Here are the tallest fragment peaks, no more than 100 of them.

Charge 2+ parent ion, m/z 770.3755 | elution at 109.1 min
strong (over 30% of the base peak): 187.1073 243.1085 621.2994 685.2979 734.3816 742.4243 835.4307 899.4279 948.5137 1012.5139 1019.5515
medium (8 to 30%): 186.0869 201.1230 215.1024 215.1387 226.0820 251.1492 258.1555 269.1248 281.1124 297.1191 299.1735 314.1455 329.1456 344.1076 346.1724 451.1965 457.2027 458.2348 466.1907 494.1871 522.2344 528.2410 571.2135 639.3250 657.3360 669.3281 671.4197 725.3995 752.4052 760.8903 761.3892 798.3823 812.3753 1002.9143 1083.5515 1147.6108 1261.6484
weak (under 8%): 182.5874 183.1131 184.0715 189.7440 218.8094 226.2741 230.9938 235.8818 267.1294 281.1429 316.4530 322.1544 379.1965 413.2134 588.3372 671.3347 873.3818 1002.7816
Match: DVNQALTLYAEM[Oxidation]R
Match probability: 0.99
Modifications: oxidation on M12; Chemical formula: C65H106N18O23S; Theoretical neutral mass: 1538.7399 Da; Mass error: -2.2 ppm; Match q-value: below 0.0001; Protein match: Uncharacterized protein (CT0912, Q8KDY2); Taxon: Chlorobaculum tepidum; Order not fixed by the main ion series: D1-V2, M12-R13
Identified fragments: {"a2": 187.1073, "b2": 215.1024, "y2-CH4SO": 258.1555, "int(NQA)": 314.1455, "y2": 322.1544, "b3": 329.1456, "int(VNQA)": 413.2134, "y3": 451.1965, "b4": 457.2027, "y4-CH4SO": 458.2348, "y4": 522.2344, "b5": 528.2410, "y5-CH4SO": 621.2994, "y5": 685.2979, "y6-CH4SO": 734.3816, "y6": 798.3823, "y7-CH4SO": 835.4307, "y7": 899.4279, "y8-CH4SO": 948.5137, "y8": 1012.5139, "y9-CH4SO": 1019.5515, "y9": 1083.5515, "y10-CH4SO": 1147.6108, "y11-CH4SO": 1261.6484}

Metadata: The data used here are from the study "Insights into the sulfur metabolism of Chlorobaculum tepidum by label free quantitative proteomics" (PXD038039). Biological source: Chlorobaculum tepidum TLS. Sample conditions: material: whole cell lysate; time: 20 hours post incubation. Proteins were digested with trypsin. Fragmentation was carried out by HCD.